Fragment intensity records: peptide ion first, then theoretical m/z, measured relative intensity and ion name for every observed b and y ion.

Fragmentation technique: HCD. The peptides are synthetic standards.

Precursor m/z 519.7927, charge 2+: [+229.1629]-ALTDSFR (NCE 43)
m/z 409.219 intensidad 100 = y3
m/z 630.366 intensidad 49 = b4
m/z 175.119 intensidad 46 = y1
m/z 301.207 intensidad 26 = b1
m/z 414.291 intensidad 18 = b2
m/z 717.398 intensidad 13 = b5
m/z 515.339 intensidad 9 = b3
m/z 322.187 intensidad 4 = y2
m/z 625.294 intensidad 3 = y5
m/z 738.378 intensidad 3 = y6
m/z 524.246 intensidad 2 = y4

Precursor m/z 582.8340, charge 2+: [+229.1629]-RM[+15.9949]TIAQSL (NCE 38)
m/z 219.134 intensidad 100 = y2
m/z 473.771 intensidad 73 = b6 2+
m/z 132.102 intensidad 53 = y1
m/z 946.534 intensidad 29 = b6
m/z 409.741 intensidad 24 = b5 2+
m/z 517.287 intensidad 24 = b7 2+
m/z 374.223 intensidad 18 = b4 2+
m/z 818.476 intensidad 16 = b5
m/z 347.193 intensidad 14 = y3
m/z 533.307 intensidad 14 = b2
m/z 747.438 intensidad 8 = b4
m/z 634.354 intensidad 4 = b3

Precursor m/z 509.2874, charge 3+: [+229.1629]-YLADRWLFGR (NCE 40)
m/z 417.740 intensidad 100 = y6 2+
m/z 492.293 intensidad 90 = y4
m/z 678.372 intensidad 90 = y5
m/z 175.119 intensidad 86 = y1
m/z 379.209 intensidad 86 = y3
m/z 692.382 intensidad 80 = b4
m/z 393.234 intensidad 77 = b1
m/z 506.318 intensidad 71 = b2
m/z 424.745 intensidad 62 = b5 2+
m/z 577.355 intensidad 45 = b3
m/z 232.140 intensidad 33 = y2
m/z 567.314 intensidad 23 = y9 2+
m/z 574.327 intensidad 23 = b7 2+
m/z 517.785 intensidad 20 = b6 2+
m/z 676.372 intensidad 19 = b9 2+
m/z 475.254 intensidad 13 = y7 2+
m/z 510.772 intensidad 11 = y8 2+
m/z 647.861 intensidad 8 = b8 2+
m/z 834.473 intensidad 2 = y6

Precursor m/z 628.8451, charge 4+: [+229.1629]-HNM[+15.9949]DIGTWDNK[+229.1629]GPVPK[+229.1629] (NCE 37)
m/z 473.328 intensidad 100 = y2
m/z 372.171 intensidad 76 = b4 2+
m/z 828.977 intensidad 34 = y11 2+
m/z 599.390 intensidad 29 = y7 2+
m/z 629.024 intensidad 28 = y13 3+
m/z 656.903 intensidad 26 = y8 2+
m/z 743.334 intensidad 20 = b4
m/z 749.943 intensidad 19 = y9 2+
m/z 376.276 intensidad 17 = y1
m/z 314.657 intensidad 16 = b3 2+
m/z 241.140 intensidad 15 = b2 2+
m/z 367.229 intensidad 15 = b1
m/z 726.471 intensidad 13 = y5
m/z 481.272 intensidad 11 = b2
m/z 457.224 intensidad 9 = b6 2+
m/z 237.168 intensidad 8 = y2 2+
m/z 542.368 intensidad 8 = y6 2+
m/z 800.467 intensidad 8 = y10 2+
m/z 669.450 intensidad 7 = y4
m/z 856.418 intensidad 6 = b5
m/z 913.440 intensidad 6 = b6
m/z 428.713 intensidad 5 = b5 2+
m/z 885.519 intensidad 3 = y12 2+
m/z 922.462 intensidad 3 = b12 2+
m/z 1014.488 intensidad 3 = b7
m/z 572.397 intensidad 2 = y3
m/z 943.033 intensidad 2 = y13 2+

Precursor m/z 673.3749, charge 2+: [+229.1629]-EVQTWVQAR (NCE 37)
m/z 687.387 intensidad 100 = b4
m/z 359.213 intensidad 95 = b1
m/z 175.119 intensidad 87 = y1
m/z 586.340 intensidad 63 = b3
m/z 987.537 intensidad 62 = y8
m/z 873.467 intensidad 61 = b5
m/z 458.281 intensidad 42 = b2
m/z 888.469 intensidad 39 = y7
m/z 972.535 intensidad 37 = b6
m/z 659.362 intensidad 29 = y5
m/z 760.410 intensidad 28 = y6
m/z 246.156 intensidad 15 = y2
m/z 374.215 intensidad 15 = y3
m/z 1171.631 intensidad 15 = b8
m/z 1100.594 intensidad 14 = b7
m/z 473.283 intensidad 13 = y4

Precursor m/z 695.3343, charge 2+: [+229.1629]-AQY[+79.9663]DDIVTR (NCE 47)
m/z 175.119 intensidad 100 = y1
m/z 902.349 intensidad 83 = b5
m/z 488.319 intensidad 75 = y4
m/z 301.207 intensidad 45 = b1
m/z 429.266 intensidad 45 = b2
m/z 603.346 intensidad 35 = y5
m/z 276.167 intensidad 32 = y2
m/z 787.323 intensidad 24 = b4
m/z 375.235 intensidad 21 = y3
m/z 672.296 intensidad 12 = b3
m/z 1015.434 intensidad 7 = b6
m/z 718.373 intensidad 4 = y6

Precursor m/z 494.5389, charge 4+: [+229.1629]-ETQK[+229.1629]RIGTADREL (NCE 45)
m/z 520.303 intensidad 100 = b10 3+
m/z 761.379 intensidad 58 = y7
m/z 417.246 intensidad 54 = y3
m/z 359.213 intensidad 38 = b1
m/z 473.292 intensidad 32 = b4 2+
m/z 460.260 intensidad 29 = b2
m/z 603.310 intensidad 23 = y5
m/z 132.102 intensidad 20 = y1
m/z 874.463 intensidad 16 = y8
m/z 588.319 intensidad 14 = b3
m/z 532.273 intensidad 13 = y4
m/z 704.357 intensidad 13 = y6
m/z 367.898 intensidad 12 = b5 3+
m/z 481.961 intensidad 8 = b9 3+
m/z 779.951 intensidad 8 = b10 2+
m/z 539.648 intensidad 6 = y12 3+
m/z 458.282 intensidad 5 = b8 3+
m/z 505.965 intensidad 5 = y11 3+
m/z 261.145 intensidad 3 = y2

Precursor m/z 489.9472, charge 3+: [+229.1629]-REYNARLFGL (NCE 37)
m/z 189.123 intensidad 100 = y2
m/z 132.102 intensidad 92 = y1
m/z 396.714 intensidad 42 = b4 2+
m/z 432.232 intensidad 42 = b5 2+
m/z 193.639 intensidad 33 = b1 2+
m/z 258.161 intensidad 33 = b2 2+
m/z 676.414 intensidad 33 = y6
m/z 510.283 intensidad 21 = b6 2+
m/z 790.457 intensidad 21 = y7
m/z 953.520 intensidad 21 = y8
m/z 605.377 intensidad 17 = y5
m/z 336.192 intensidad 12 = y3
m/z 678.377 intensidad 12 = b3
m/z 339.692 intensidad 8 = b3 2+
m/z 640.359 intensidad 8 = b8 2+
m/z 668.870 intensidad 8 = b9 2+
m/z 1082.563 intensidad 8 = y9
m/z 386.271 intensidad 4 = b1
m/z 863.457 intensidad 4 = b5